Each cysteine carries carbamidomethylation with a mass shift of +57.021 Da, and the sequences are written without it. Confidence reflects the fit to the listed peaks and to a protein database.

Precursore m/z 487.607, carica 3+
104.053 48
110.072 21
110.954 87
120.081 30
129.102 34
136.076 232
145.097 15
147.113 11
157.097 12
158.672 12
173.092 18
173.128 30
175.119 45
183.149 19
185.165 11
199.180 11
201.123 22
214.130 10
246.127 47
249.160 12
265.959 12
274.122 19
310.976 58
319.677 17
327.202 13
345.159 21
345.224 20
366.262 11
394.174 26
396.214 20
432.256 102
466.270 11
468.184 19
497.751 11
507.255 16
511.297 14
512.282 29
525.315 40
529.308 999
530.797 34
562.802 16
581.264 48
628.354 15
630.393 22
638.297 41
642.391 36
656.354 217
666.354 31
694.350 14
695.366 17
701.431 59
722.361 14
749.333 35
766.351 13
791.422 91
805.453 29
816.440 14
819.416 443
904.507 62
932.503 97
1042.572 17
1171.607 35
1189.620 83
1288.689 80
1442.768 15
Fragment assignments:
  175.119 y1 +R
  345.224 y3 +GI
  432.256 y4 +S
  529.308 y5 +P
  642.391 y6 +I
  805.453 y7 +Y
  214.130 b2 +GR
  525.315 b5 +PIT
  656.354 b6 +M
  819.416 b7 +Y
  932.503 b8 +I
  511.297 y5-H2O
  512.282 y5-NH3
  319.677 b6-H2O(2+)
  791.422 a7
  904.507 a8
  104.053 imm M
  136.076 imm Y
Sequence: GRPITMYIPSGIR
Probability: 99%
Elemental formula: C65H109N19O17S | Monoisotopic mass: 1459.7970 Da | Bonds covered: 8 of 12 | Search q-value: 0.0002 | Protein match: Echinoderm microtubule-associated protein-like 3 (EML3, Q32P44) | Location: 222-234 | Organism: Homo sapiens

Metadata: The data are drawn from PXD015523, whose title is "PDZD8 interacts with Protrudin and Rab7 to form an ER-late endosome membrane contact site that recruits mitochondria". The sample comes from Homo sapiens. Experimental condition: strain: HCT116; material: cells; treatment: DSP crosslinking; extract: immunoprecipitation, on-bead tryptic digest. Peptides were produced with trypsin as the protease. Mass spectrometer used: Q Exactive Plus. Peaks come from MaxQuant's processed lists, in which most multiply charged fragments are given as 1+.